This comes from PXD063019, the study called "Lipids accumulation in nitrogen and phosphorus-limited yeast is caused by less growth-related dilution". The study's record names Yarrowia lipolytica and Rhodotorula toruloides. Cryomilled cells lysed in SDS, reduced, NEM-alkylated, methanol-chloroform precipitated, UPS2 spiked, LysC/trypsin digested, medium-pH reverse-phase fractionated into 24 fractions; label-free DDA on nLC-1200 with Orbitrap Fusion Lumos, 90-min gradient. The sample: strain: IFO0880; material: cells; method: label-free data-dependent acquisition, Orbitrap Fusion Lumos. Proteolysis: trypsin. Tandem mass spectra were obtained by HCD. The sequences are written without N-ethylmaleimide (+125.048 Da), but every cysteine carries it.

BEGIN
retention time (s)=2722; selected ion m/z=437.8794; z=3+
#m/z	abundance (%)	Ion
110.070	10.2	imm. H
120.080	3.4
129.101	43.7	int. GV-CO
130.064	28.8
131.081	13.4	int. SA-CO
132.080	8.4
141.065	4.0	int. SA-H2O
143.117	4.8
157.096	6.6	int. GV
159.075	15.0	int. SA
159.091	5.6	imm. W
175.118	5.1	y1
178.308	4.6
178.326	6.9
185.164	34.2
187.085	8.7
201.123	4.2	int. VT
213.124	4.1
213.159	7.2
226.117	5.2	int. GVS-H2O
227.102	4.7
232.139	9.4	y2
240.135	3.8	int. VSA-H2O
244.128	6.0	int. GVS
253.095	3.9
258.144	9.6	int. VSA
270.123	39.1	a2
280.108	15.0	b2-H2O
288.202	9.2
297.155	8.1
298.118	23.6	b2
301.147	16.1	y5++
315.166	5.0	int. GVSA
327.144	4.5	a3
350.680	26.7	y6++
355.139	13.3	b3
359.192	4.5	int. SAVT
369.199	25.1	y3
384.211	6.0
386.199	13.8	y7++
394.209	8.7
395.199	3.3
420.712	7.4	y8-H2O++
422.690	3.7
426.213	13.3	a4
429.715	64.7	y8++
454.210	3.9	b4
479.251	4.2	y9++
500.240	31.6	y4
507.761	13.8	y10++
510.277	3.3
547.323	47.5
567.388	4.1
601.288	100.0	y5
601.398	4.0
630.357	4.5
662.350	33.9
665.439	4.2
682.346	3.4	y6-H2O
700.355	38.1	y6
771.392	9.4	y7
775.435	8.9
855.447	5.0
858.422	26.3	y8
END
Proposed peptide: [Glu->pyro-Glu]-EWGVSAVTMHGR
How sure: moderate, 70%
Other contenders: -